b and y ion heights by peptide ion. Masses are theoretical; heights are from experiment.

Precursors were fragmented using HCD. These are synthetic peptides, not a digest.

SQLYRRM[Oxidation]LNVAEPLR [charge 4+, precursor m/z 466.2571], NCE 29
- 175.119 (23) y1
- 193.132 (21) y3^2+
- 216.098 (8) b2
- 288.203 (10) y2
- 329.182 (1) b3
- 385.256 (100) y3
- 393.541 (13) b9^3+
- 426.564 (2) b10^3+
- 511.949 (1) y12^3+
- 514.298 (42) y4
- 532.787 (3) b8^2+
- 549.643 (15) y13^3+
- 585.336 (16) y5
- 589.809 (76) b9^2+
- 592.330 (3) y14^3+
- 607.837 (5) y10^2+
- 639.343 (65) b10^2+
- 648.346 (1) b5
- 674.861 (42) b11^2+
- 739.383 (10) b12^2+

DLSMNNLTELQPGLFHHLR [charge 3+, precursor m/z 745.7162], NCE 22
- 175.119 (2) y1
- 229.118 (22) b2
- 316.150 (17) b3
- 488.777 (18) y8^2+
- 552.807 (7) y9^2+
- 561.234 (3) b5
- 609.349 (12) y10^2+
- 673.870 (13) y11^2+
- 675.277 (3) b6
- 709.389 (3) y5
- 724.394 (72) y12^2+
- 780.936 (27) y13^2+
- 788.361 (7) b7
- 837.957 (23) y14^2+
- 894.979 (63) y15^2+
- 960.499 (33) y16^2+
- 974.473 (2) b17^2+
- 976.548 (10) y8
- 1004.015 (100) y17^2+
- 1104.606 (3) y9

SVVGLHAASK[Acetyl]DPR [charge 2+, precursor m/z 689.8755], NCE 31
- 175.119 (4) y1
- 187.108 (5) b2
- 272.172 (100) y2
- 343.198 (5) b4
- 462.238 (5) y8^2+
- 547.291 (3) y10^2+
- 593.341 (8) b6
- 596.825 (6) y11^2+
- 644.336 (1) y5
- 664.378 (6) b7
- 715.373 (9) y6
- 735.415 (4) b8
- 786.410 (11) y7
- 1036.553 (1) y9
- 1093.575 (6) y10
- 1107.579 (41) b11
- 1192.643 (2) y11

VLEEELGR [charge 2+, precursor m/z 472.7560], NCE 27
- 175.119 (1) y1
- 213.160 (32) b2
- 232.140 (8) y2
- 342.202 (4) b3
- 345.224 (6) y3
- 366.680 (1) y6^2+
- 423.222 (7) y7^2+
- 474.267 (9) y4
- 603.310 (26) y5
- 732.352 (100) y6
- 845.436 (19) y7

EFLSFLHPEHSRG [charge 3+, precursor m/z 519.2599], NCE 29
- 277.118 (9) b2
- 319.172 (1) y3
- 341.667 (9) y6^2+
- 410.196 (24) y7^2+
- 456.231 (4) y4
- 466.738 (14) y8^2+
- 486.253 (2) b8^2+
- 540.273 (27) y9^2+
- 583.789 (100) y10^2+
- 640.331 (44) y11^2+
- 682.327 (59) y6
- 713.865 (3) y12^2+
- 819.386 (9) y7
- 932.470 (2) y8

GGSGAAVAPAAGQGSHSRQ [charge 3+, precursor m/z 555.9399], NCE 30
- 202.082 (3) b3
- 259.104 (2) b4
- 330.141 (8) b5
- 390.210 (3) y3
- 401.178 (7) b6
- 428.705 (2) y8^2+
- 464.223 (8) y9^2+
- 499.742 (4) y10^2+
- 500.246 (4) b7
- 527.268 (3) y4
- 548.268 (100) y11^2+
- 571.283 (2) b8
- 583.787 (60) y12^2+
- 614.300 (2) y5
- 633.321 (17) y13^2+
- 668.839 (18) y14^2+
- 671.322 (7) y6
- 704.358 (3) y15^2+
- 732.869 (3) y16^2+
- 799.381 (2) y7
- 856.402 (8) y8
- 927.439 (5) y9
- 998.476 (3) y10
- 1095.529 (8) y11
- 1166.566 (2) y12

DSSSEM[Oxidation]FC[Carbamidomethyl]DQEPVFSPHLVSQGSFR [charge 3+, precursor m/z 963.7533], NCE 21
- 175.119 (1) y1
- 203.066 (2) b2
- 290.098 (2) b3
- 377.130 (3) b4
- 466.241 (3) y4
- 506.173 (8) b5
- 515.775 (6) y9^2+
- 564.301 (21) y10^2+
- 594.299 (1) y5
- 607.817 (51) y11^2+
- 653.208 (14) b6
- 681.352 (29) y12^2+
- 730.886 (4) y13^2+
- 779.412 (100) y14^2+
- 780.400 (28) y7
- 800.277 (16) b7
- 843.934 (25) y15^2+
- 893.484 (2) y8
- 907.963 (17) y16^2+
- 960.307 (8) b8
- 965.476 (43) y17^2+
- 1030.543 (1) y9
- 1045.492 (62) y18^2+
- 1075.334 (6) b9
- 1104.964 (1) b19^2+
- 1119.026 (54) y19^2+
- 1127.596 (6) y10
- 1192.544 (28) y20^2+
- 1203.393 (5) b10
- 1212.510 (1) b21^2+
- 1214.628 (3) y11
- 1257.065 (8) y21^2+
- 1300.581 (3) y22^2+
- 1332.435 (16) b11
- 1344.097 (2) y23^2+
- 1361.696 (1) y12
- 1528.557 (4) b13
- 1557.817 (2) y14
- 1675.625 (7) b14
- 1762.657 (2) b15

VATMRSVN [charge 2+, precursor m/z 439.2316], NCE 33
- 133.061 (25) y1
- 171.113 (30) b2
- 475.262 (12) y4
- 606.303 (26) y5
- 707.350 (100) y6
- 778.388 (75) y7

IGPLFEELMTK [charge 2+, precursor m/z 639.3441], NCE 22
- 248.160 (3) y2
- 268.166 (3) b3
- 381.250 (5) b4
- 528.318 (5) b5
- 554.291 (100) y9^2+
- 582.802 (26) y10^2+
- 621.328 (3) y5
- 750.370 (11) y6
- 897.439 (16) y7
- 1010.523 (3) y8
- 1107.575 (5) y9
- 1164.597 (8) y10

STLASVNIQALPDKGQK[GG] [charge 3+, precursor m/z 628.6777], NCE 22
- 189.087 (40) b2
- 261.156 (11) y1
- 302.171 (18) b3
- 373.208 (19) b4
- 393.709 (18) y6^2+
- 446.236 (6) y3
- 450.251 (6) y7^2+
- 549.799 (4) y9^2+
- 574.331 (4) y4
- 663.362 (10) y11^2+
- 689.358 (4) y5
- 712.896 (8) y12^2+
- 748.409 (30) b15^2+
- 756.412 (60) y13^2+
- 786.410 (100) y6
- 791.931 (87) y14^2+
- 812.439 (8) b16^2+
- 848.473 (60) y15^2+
- 899.495 (18) y7
- 970.532 (21) y8
- 1098.590 (9) y9